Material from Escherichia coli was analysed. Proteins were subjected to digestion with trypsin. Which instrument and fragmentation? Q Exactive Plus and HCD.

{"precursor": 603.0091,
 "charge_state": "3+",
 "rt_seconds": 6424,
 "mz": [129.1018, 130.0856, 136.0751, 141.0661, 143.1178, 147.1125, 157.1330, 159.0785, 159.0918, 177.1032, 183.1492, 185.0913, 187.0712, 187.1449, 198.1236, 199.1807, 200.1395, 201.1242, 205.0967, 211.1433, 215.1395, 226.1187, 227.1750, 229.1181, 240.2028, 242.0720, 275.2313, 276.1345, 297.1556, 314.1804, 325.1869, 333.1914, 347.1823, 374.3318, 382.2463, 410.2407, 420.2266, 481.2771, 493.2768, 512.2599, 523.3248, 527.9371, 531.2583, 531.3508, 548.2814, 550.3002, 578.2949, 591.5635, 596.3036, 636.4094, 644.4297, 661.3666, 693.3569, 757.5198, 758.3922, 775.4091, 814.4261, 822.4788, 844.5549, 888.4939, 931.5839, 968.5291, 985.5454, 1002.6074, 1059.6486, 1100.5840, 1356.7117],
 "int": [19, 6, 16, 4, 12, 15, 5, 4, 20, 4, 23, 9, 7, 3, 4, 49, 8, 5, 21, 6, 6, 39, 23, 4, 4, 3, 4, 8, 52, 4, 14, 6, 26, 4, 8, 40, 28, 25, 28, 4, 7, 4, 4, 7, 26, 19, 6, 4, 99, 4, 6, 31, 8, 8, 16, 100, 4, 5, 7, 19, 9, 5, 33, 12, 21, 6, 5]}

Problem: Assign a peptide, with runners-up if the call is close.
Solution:
1. LLPQAIADPLNLQSWK (99%)

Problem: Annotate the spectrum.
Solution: y1-H2O 129.1018, y1-NH3 130.0856, y1 147.1125, W immonium 159.0918, LP-CO internal 183.1492, AD internal 187.0712, PQ-CO internal 198.1236, a2 199.1807, LP internal 211.1433, PQ internal 226.1187, b2 227.1750, PQA internal 297.1556, PLN internal 325.1869, y2 333.1914, LPQA internal 410.2407, y3 420.2266, PQAIA internal 481.2771, y8²⁺ 493.2768, b5 523.3248, y4-NH3 531.2583, y4 548.2814, PQAIAD internal 596.3036, b6 636.4094, y5 661.3666, y6-NH3 758.3922, y6 775.4091, b8 822.4788, y7 888.4939, y8-NH3 968.5291, y8 985.5454, y9 1100.5840
Another precursor seems to contribute: FGASSLLASLLK/2 at m/z 603.86, with b2 205.0967, b3 276.1345, y5 531.3508, y6 644.4297, y7 757.5198, y8 844.5549, y9 931.5839